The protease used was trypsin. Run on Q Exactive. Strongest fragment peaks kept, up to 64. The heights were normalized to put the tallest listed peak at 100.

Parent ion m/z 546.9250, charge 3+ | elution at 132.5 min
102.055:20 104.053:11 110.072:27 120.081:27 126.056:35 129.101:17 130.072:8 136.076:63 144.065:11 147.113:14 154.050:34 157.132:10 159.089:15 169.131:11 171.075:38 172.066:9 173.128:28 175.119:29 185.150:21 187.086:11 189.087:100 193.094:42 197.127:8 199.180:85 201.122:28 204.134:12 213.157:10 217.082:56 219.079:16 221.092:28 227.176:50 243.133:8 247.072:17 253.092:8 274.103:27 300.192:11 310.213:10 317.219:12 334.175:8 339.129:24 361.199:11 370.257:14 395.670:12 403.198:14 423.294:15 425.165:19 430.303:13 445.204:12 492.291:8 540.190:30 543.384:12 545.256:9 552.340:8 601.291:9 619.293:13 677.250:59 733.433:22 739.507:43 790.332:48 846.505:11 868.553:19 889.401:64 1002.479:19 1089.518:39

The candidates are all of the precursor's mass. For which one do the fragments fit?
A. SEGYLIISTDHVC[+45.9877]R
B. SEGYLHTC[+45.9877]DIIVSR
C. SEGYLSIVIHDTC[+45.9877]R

C, that is, SEGYLSIVIHDTC[+45.9877]R.

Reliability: 99%
Labelled peaks: imm. E = 102.055, imm. H = 110.072, imm. Y = 136.076, y_2-NH3^2 = 154.050, internal-LS-CO = 173.128, y_1 = 175.119, a_2 = 189.087, internal-LS = 201.122, b_2 = 217.082, internal-GY = 221.092, internal-HD = 253.092, b_3 = 274.103, internal-SIV = 300.192, internal-GYL = 334.175, y_5^2 = 339.129, y_6^2 = 395.670, y_3 = 425.165, y_7^2 = 445.204, y_4 = 540.190, y_5 = 677.250, y_6 = 790.332, y_7 = 889.401, y_8 = 1002.479, y_9 = 1089.518